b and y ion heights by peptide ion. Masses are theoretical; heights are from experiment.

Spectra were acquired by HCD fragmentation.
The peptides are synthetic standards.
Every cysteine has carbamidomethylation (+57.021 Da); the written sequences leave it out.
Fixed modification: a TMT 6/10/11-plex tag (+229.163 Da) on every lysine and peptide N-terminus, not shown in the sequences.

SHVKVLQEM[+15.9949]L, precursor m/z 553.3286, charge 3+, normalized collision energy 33
763.942  10 = b9++ | 690.424  67 = b8++ | 649.323  2 = y5 | 625.903  72 = b7++ |
561.874  100 = b6++ | 553.328  78 = b3 | 536.238  4 = y4 | 505.332  73 = b5++ |
455.797  47 = b4++ | 454.261  10 = b2 | 408.180  5 = y3 | 317.202  3 = b1 |
279.137  21 = y2 | 277.168  2 = b3++ | 227.634  2 = b2++ | 132.102  8 = y1

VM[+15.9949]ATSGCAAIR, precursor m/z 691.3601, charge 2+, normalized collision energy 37
1207.601  4 = b10 | 1094.517  24 = b9 | 1053.482  16 = y10 | 1023.480  13 = b8 |
952.443  9 = b7 | 906.446  46 = y9 | 835.409  29 = y8 | 792.412  6 = b6 |
734.361  47 = y7 | 648.359  11 = b4 | 647.329  20 = y6 | 547.311  4 = b3 |
476.274  9 = b2 | 453.727  3 = y9++ | 430.277  9 = y4 | 359.240  6 = y3 |
329.239  89 = b1 | 288.203  9 = y2 | 175.119  100 = y1

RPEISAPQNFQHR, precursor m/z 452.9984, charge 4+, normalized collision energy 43
1108.631  1 = b8 | 883.520  9 = b6 | 829.406  2 = y6 | 725.451  3 = b4 |
701.348  13 = y5 | 612.367  9 = b3 | 611.841  2 = b9++ | 587.305  13 = y4 |
554.819  10 = b8++ | 490.790  10 = b7++ | 442.264  100 = b6++ | 440.236  24 = y3 |
406.745  96 = b5++ | 386.271  9 = b1 | 363.229  10 = b4++ | 312.178  30 = y2 |
306.687  44 = b3++ | 277.140  6 = y6+++ | 242.166  2 = b2++ | 175.119  56 = y1 |
156.593  4 = y2++

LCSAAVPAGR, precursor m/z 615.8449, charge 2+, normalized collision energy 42
999.549  1 = b8 | 888.436  29 = y9 | 831.460  33 = b6 | 732.391  100 = b5 |
728.405  17 = y8 | 661.354  62 = b4 | 641.373  13 = y7 | 590.317  22 = b3 |
570.336  15 = y6 | 503.285  17 = b2 | 499.299  13 = y5 | 400.230  73 = y4 |
343.254  43 = b1 | 303.178  4 = y3 | 250.153  1 = y5++ | 232.140  10 = y2 |
175.119  69 = y1

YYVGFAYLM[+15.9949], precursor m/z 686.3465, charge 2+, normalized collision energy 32
1206.640  7 = b8 | 1093.556  47 = b7 | 930.492  100 = b6 | 859.455  53 = b5 |
712.387  38 = b4 | 655.365  18 = b3 | 556.297  15 = b2 | 442.201  5 = y3 |
393.234  7 = b1 | 279.137  39 = y2 | 166.053  56 = y1

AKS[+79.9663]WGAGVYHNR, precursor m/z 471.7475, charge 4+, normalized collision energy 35
873.433  3 = y8 | 825.464  9 = b3 | 816.411  4 = y7 | 745.374  22 = y6 |
688.353  7 = y5 | 648.349  12 = b8++ | 598.815  46 = b7++ | 589.284  100 = y4 |
534.786  35 = b5++ | 426.221  84 = y3 | 413.235  30 = b3++ | 373.191  8 = y6++ |
344.680  3 = y5++ | 329.736  10 = b2++ | 301.207  5 = b1 | 295.146  32 = y4++ |
289.162  34 = y2 | 213.614  31 = y3++ | 175.119  75 = y1